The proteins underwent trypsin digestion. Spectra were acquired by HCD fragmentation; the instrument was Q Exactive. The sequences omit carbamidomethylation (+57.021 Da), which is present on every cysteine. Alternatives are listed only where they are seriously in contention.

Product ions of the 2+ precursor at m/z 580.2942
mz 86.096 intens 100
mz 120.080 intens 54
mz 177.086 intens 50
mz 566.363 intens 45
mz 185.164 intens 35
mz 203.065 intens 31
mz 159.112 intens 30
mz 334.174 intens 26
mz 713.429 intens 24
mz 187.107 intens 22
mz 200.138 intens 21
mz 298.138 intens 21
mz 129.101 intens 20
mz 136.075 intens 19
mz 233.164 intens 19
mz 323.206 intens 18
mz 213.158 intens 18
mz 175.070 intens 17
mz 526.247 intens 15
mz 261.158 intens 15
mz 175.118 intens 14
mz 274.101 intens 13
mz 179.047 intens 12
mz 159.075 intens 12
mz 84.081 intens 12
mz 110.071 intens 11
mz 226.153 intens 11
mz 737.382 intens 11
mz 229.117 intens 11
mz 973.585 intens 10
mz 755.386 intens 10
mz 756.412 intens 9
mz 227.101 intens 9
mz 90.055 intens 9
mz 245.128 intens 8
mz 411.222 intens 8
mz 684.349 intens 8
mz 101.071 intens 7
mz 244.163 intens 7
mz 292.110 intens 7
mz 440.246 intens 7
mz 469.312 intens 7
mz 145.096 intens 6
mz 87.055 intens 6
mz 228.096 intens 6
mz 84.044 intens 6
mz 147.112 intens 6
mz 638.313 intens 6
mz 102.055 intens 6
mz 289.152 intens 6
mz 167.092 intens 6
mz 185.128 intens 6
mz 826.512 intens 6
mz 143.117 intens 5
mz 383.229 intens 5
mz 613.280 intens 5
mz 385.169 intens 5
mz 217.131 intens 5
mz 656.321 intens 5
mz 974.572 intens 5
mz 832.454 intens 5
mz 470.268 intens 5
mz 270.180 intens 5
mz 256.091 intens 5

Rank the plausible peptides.
VLGTSPEAIDSA (99%)

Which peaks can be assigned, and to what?
ion	m/z
imm. E-H2O	84.044
imm. L/I	86.096
y1	90.055
imm. E	102.055
y2-H2O	159.075
y2	177.086
a2	185.164
b2	213.158
b3	270.180
y3-H2O	274.101
y3	292.110
internal PEA	298.138
internal SPEA	385.169
internal PEAI	411.222
b5-H2O	440.246
internal PEAID	526.247
internal PEAIDS	613.280
b7	684.349
b8-H2O	737.382
b8	755.386

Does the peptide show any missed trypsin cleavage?
Zero.

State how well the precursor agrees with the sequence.
Since the calculated m/z is 580.2957, the error works out to -2.6 ppm.

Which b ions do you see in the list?
b2, b3, b7 and b8.